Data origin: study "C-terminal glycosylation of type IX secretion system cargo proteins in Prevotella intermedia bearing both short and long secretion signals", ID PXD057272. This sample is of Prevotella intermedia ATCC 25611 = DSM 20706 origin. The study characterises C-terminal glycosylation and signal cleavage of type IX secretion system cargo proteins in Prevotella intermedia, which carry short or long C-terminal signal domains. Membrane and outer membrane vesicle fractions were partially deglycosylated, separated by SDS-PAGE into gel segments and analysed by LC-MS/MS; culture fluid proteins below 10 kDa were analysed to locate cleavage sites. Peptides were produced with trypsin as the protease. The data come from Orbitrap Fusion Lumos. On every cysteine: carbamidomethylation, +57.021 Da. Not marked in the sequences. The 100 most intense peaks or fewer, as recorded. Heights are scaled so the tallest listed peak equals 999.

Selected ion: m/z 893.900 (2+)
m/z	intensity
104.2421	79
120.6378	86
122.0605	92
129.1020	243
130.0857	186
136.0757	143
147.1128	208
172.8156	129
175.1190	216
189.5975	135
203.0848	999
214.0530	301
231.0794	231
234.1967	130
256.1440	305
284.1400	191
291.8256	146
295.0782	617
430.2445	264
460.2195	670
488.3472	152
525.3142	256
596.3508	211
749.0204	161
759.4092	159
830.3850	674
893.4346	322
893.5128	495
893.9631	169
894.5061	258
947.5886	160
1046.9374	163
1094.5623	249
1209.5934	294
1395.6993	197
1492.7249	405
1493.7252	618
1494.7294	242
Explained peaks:
147.1128,y1 +K
525.3142,y4 +HQL
596.3508,y5 +A
759.4092,y6 +Y
1094.5623,y9 +TAY
1209.5934,y10 +D
1492.7249,y12 +PW
295.0782,b2 +M[Oxidation]M[Oxidation]
129.1020,y1-18
130.0857,y1-17
231.0794,b2-64
136.0757,immonium Y
1493.7252,y12 M+1
1494.7294,y12 M+2
Leading candidate: M[Oxidation]M[Oxidation]PWDTAYYAHQLK (high)
Modified residues: oxidation on M1 and oxidation on M2
Calculated monoisotopic mass: 1785.7855 Da
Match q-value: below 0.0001
Residues whose order the peaks leave open: P3-W4, T6-Y8, H11-L13